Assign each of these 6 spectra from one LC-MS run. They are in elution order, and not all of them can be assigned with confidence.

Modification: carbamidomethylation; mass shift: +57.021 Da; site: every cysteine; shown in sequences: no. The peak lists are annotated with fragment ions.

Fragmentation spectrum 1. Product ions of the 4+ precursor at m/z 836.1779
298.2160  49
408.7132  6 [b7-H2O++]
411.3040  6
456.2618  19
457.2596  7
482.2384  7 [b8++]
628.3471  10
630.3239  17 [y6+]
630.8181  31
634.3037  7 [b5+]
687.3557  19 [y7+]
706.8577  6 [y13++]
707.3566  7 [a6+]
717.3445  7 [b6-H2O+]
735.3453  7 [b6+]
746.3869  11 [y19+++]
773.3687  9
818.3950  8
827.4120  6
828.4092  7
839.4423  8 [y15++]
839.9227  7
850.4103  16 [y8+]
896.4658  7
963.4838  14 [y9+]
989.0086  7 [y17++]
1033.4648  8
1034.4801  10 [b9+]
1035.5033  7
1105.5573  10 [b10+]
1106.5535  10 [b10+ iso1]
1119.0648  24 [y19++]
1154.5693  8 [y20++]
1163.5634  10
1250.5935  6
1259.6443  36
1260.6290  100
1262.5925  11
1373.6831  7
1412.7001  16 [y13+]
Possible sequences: {"HAYYVTVEAAPYWLHKPQSHLYGPGETAR": 0.90}
Mods: none
Molecular formula: C156H221N41O42
Error: +12.2 ppm

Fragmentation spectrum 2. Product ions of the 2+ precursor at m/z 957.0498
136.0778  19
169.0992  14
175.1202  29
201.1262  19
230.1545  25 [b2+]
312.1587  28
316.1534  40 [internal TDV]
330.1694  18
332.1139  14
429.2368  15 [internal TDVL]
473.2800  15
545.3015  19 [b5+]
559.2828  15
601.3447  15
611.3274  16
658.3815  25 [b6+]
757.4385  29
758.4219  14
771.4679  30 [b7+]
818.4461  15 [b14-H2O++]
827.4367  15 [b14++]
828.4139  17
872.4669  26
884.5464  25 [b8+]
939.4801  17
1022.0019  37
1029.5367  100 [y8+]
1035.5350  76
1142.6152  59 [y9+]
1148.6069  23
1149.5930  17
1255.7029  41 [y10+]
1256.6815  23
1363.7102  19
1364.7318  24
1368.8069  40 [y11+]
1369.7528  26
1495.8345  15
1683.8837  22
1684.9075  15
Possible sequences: {"TKTDVLILPEEVEWIK": 0.90}
Mods: none
Molecular formula: C89H145N19O27
Error: +15.3 ppm

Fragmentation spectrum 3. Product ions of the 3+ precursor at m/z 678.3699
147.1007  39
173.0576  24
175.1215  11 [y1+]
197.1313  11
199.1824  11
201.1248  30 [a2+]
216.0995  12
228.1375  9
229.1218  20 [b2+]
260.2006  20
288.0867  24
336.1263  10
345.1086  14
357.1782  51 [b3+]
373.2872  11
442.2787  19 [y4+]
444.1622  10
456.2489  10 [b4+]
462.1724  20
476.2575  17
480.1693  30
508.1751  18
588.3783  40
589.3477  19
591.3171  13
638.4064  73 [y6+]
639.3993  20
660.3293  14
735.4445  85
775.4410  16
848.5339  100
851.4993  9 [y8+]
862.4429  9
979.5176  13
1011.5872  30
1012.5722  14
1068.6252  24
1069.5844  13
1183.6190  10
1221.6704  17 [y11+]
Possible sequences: {"DIQVPVCPLCNVPVPVAR": 0.90}
Mods: only the fixed ones
Molecular formula: C89H149N25O25S2
Error: +13.8 ppm

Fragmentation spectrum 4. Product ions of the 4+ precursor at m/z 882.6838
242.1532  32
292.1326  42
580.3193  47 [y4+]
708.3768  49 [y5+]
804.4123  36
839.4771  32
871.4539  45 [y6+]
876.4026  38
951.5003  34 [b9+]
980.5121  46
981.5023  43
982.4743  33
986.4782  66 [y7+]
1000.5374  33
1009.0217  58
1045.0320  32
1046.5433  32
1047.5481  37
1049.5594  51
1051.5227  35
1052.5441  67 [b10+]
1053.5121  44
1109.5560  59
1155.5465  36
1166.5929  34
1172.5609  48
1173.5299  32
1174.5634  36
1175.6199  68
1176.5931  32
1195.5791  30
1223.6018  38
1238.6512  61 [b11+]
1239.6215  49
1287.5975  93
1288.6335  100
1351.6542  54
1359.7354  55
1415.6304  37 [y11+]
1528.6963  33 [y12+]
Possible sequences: {"VTGEPKPEITWWFEGEILQDGEDYQYIER": 0.90}
Mods: none
Molecular formula: C162H231N37O52
Error: +13.9 ppm

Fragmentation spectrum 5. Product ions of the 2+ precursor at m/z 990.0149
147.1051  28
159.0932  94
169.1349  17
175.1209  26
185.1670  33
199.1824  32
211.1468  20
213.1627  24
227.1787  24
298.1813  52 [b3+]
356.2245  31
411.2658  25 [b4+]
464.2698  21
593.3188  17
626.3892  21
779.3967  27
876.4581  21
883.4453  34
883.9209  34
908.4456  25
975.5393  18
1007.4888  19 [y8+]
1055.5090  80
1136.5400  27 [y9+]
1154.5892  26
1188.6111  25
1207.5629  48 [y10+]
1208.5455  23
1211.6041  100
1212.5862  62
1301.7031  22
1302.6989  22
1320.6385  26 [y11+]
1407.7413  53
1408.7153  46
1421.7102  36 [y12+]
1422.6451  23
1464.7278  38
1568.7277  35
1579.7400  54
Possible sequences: {"SPLLFTLAENCIDQVMK": 0.90}
Mods: only the fixed ones
Molecular formula: C87H143N21O27S2
Error: +12.6 ppm

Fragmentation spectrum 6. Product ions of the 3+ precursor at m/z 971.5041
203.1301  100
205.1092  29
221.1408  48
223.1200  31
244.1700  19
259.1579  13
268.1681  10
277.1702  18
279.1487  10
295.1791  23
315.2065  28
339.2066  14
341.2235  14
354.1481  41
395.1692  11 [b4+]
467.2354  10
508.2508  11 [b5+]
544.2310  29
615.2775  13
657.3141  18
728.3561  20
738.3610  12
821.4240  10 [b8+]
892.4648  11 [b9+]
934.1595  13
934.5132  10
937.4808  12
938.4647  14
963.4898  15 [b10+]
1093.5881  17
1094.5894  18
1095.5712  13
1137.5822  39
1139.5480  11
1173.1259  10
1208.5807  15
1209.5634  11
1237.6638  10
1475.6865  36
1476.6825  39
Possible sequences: {"AADHLEALAAIEDFFLEHEALGISMAK": 0.60}

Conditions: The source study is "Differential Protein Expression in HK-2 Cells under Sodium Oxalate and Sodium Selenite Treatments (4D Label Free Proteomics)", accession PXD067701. Material from Homo sapiens was analysed. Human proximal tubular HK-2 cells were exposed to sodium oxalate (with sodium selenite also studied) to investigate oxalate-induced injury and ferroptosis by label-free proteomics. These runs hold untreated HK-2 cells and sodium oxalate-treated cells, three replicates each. Sample details: strain: HK-2; material: cells. Proteolysis: trypsin. Which instrument and fragmentation? Q Exactive and HCD.